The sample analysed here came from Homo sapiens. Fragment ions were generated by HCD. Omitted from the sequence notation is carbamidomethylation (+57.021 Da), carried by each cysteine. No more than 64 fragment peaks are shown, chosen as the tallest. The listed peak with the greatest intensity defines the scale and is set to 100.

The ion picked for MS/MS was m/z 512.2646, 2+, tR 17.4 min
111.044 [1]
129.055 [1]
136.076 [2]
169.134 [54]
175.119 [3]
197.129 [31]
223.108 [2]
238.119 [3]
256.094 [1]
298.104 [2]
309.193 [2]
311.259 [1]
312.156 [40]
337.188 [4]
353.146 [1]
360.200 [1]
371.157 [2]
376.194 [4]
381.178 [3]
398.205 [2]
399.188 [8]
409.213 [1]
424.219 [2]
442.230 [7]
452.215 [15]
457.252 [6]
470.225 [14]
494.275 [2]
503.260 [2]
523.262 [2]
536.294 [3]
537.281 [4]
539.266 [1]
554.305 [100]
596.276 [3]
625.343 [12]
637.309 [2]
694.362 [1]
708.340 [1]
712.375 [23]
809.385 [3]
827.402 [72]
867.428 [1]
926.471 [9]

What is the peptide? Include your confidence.
PVDSAPPGQR (confidence 0.99)

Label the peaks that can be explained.
169.134,a2
175.119,y1
197.129,b2
312.156,b3
360.200,y3
371.157,int(DSAP)
381.178,b4-H2O
399.188,b4
442.230,a5
452.215,b5-H2O
457.252,y4
470.225,b5
503.260,prec-H2O^2
537.281,y5-NH3
554.305,y5
625.343,y6
694.362,y7-H2O
712.375,y7
809.385,y8-H2O
827.402,y8
926.471,y9

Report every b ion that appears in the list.
b2, b3, b4 and b5.

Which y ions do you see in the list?
y1, y3, y4, y5, y6, y7, y8 and y9.

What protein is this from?
Mitotic interactor and substrate of PLK1 (MISP, Q8IVT2), residues 623 to 632.